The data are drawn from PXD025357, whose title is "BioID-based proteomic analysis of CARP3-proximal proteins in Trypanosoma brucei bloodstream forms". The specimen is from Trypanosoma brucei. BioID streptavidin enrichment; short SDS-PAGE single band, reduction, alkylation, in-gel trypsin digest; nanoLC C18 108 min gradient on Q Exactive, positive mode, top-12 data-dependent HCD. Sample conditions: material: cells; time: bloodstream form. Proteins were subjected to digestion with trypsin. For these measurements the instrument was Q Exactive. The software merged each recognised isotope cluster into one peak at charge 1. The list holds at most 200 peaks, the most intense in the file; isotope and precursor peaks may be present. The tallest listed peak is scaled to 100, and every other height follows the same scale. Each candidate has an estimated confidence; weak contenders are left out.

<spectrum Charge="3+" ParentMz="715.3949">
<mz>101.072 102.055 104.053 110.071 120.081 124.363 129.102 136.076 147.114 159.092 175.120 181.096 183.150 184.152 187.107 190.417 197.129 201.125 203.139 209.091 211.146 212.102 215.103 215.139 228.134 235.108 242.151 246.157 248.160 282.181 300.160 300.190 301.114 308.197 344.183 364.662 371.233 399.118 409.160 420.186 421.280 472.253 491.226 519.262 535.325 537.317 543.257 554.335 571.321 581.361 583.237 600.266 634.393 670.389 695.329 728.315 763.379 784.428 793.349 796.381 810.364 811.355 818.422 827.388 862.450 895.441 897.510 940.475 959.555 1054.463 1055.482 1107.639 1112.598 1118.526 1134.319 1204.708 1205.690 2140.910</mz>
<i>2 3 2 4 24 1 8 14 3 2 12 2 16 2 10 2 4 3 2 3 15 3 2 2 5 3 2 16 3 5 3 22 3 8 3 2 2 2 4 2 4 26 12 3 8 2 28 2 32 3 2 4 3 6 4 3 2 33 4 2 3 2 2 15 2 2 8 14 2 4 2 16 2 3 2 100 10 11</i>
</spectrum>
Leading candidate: NGEDALQVLPPLLNVVPEAR
How sure: 99%
Modified residues: none | Formula: C95H158N26O30 | Mass error: -0.4 ppm | Explained intensity: 61% | Backbone bonds with an ion: 13 of 19 | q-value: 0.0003 | Source protein: Intraflagellar transport protein 56 homolog (PIFTC3, Q57ZL2) | Species: Trypanosoma brucei | Stretches of unproven order: N1-E3, D4-L6, P11-L12, P17-E18
Matched peaks:
| m/z | ion |
|---|---|
| 1204.708 | y11 |
| 784.428 | y7 |
| 571.321 | y5 |
| 472.253 | y4 |
| 183.150 | LP-CO internal |
| 246.157 | y2 |
| 1107.639 | y10 |
| 827.388 | b8 |
| 211.146 | LP internal |
| 940.475 | b9 |
| 175.120 | y1 |
| 535.325 | PPLLN internal |
| 308.197 | LPP internal |
| 897.510 | y8 |
| 670.389 | y6 |
| 228.134 | QV internal |
| 421.280 | LPPL internal |
| 197.129 | VP internal |
| 600.266 | b6 |
| 810.364 | b8-NH3 |
| 102.055 | immonium E |
| 634.393 | PPLLNV internal |
| 728.315 | b7 |
| 301.114 | b3 |
| 101.072 | immonium Q |
| 583.237 | b6-NH3 |
| 554.335 | y10^2+ |
| 242.151 | LQ internal |
| 399.118 | b4-NH3 |
| 184.152 | LP-CO internal isotope |